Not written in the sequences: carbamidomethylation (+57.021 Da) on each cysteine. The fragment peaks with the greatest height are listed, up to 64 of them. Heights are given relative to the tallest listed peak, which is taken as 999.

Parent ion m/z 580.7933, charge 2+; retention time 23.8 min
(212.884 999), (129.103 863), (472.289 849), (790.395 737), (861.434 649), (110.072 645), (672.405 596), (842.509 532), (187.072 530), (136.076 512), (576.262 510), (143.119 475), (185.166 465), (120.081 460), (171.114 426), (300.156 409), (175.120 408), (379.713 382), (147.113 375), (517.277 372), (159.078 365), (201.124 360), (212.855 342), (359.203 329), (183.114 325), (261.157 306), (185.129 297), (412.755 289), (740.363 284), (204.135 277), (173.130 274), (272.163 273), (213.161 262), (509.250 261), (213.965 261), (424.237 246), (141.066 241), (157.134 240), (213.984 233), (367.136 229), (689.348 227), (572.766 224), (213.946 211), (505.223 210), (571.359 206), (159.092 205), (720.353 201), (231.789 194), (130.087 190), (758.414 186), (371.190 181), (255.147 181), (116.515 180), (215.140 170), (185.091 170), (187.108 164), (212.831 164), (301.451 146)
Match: GEIATLADENK (confidence 99%)
Modifications: none
Calculated monoisotopic mass: 1159.5721 Da
Precursor mass error: -0.0 ppm
Bonds covered: 8 of 10
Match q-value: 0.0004
Protein: Aconitate hydratase, mitochondrial (aco2, Q6PEI6)
Residues: 315-325
Taxon: Danio rerio
Identified fragments: y1 +K = 147.113, y2 +N = 261.157, y4 +DE = 505.223, y5 +A = 576.262, y6 +L = 689.348, y7 +T = 790.395, y8 +A = 861.434, b2 +GE = 187.072, b3 +I = 300.156, b4 +A = 371.190, y1-H2O = 129.103, y1-NH3 = 130.087, a2 = 159.078, a3 = 272.163

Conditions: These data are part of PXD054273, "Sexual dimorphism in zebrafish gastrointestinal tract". Sample: Danio rerio. Sample details: material: gastrointestinal tract. Digestion was done with trypsin. Mass spectrometer: Q Exactive HF. Fragmentation method: HCD.